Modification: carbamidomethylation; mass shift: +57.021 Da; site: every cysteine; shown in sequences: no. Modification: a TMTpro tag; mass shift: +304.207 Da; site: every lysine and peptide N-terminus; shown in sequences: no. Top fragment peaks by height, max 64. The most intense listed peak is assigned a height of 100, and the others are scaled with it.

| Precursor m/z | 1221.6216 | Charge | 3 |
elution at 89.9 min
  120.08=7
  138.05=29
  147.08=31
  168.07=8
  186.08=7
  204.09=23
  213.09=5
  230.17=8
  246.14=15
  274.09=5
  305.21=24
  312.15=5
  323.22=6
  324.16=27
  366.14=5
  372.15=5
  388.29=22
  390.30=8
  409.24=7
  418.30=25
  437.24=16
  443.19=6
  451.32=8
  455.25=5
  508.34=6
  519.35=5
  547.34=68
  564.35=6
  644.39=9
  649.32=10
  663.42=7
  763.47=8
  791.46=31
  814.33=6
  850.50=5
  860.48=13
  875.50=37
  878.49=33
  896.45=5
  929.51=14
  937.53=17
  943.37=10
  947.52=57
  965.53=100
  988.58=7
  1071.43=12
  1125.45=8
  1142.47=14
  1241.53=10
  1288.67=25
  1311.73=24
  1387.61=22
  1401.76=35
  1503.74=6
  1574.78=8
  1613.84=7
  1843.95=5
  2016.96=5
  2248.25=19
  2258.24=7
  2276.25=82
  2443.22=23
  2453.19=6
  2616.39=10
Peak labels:
ion	m/z
y1 +Q	147.08
y2 +V	246.14
y14	1387.61
b1 +I	418.30
b2 +E	547.34
b3 +P	644.39
b4 +F	791.46
b5 +S	878.49
b6 +S	965.53
b9 +PPE	1288.67
b10 +L	1401.76
b12 +PD	1613.84
b14 +VM	1843.95
b15 +K	2276.25
b18 +PQD	2616.39
b5-H2O	860.48
b6-H2O	947.52
b15-H2O	2258.24
a1	390.30
a2	519.35
a4	763.47
a5	850.50
a6	937.53
a15	2248.25
PD internal	213.09
PDV internal	312.15
PPE internal	324.16
NEQ internal	372.15
PPEL internal	437.24
ANEQ internal	443.19
MK internal	564.35
PPELPD internal	649.32
VMK internal	663.42
PDVMK internal	875.50
imm(F)	120.08
whole tag	305.21
Best hit: IEPFSSPPELPDVMKPQDSGGSANEQAVQ [secure]
Modifications: only the fixed ones
Formula: C147[13C]14H254N36[15N]4O54S
Monoisotopic mass: 3661.8431 Da
Precursor mass error: -0.0 ppm
Order not shown by the fragments: P7-E9, P11-D12, V13-M14, P16-D18, S19-A27

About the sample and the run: Sample origin: Rattus norvegicus. Enzyme: trypsin. For these measurements the instrument was Q Exactive HF.